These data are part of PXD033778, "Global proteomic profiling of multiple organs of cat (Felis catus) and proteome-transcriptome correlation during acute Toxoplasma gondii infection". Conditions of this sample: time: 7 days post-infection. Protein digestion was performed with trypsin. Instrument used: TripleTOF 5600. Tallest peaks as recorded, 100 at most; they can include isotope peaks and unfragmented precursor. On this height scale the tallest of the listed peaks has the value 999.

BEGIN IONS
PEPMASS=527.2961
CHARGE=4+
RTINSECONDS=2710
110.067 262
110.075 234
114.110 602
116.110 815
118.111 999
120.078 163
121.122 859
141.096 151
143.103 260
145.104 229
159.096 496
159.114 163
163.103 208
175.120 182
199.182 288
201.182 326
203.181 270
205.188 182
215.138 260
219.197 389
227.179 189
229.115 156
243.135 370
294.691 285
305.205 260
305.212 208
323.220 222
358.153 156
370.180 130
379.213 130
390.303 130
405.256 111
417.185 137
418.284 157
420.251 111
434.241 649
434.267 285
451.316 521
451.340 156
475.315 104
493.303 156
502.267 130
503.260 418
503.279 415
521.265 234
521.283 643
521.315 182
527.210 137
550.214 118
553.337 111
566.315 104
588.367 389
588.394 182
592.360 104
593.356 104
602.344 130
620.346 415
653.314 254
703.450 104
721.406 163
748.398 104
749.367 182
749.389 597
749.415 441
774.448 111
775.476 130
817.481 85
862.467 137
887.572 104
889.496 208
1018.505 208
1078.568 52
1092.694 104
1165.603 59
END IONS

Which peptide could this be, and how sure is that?
(itraq8)-ESVELLLEDWHK(itraq8) [high, 99%]

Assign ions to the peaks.
451.316 [y(1)], 588.367 [y(2)], 294.691 [y(2)(2+)], 774.448 [y(3)], 889.496 [y(4)], 1018.505 [y(5)], 566.315 [y(6)(2+)], 521.283 [b(2)], 620.346 [b(3)], 749.389 [b(4)], 862.467 [b(5)], 379.213 [y(3)-17(2+)], 503.279 [b(2)-18], 602.344 [b(3)-18], 592.360 [a(3)], 110.067 [Imm-H], 305.212 [tag ion], 114.110 [tag reporter], 116.110 [tag reporter], 118.111 [tag reporter], 121.122 [tag reporter]

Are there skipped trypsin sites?
None were missed.

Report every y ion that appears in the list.
y1, y2, y3, y4, y5 and y6.

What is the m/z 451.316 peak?
m/z 451.316 = y(1); the last residue (K), charge 1+.

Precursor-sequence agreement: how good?
The computed m/z is 527.2977; the error is therefore -3.1 ppm.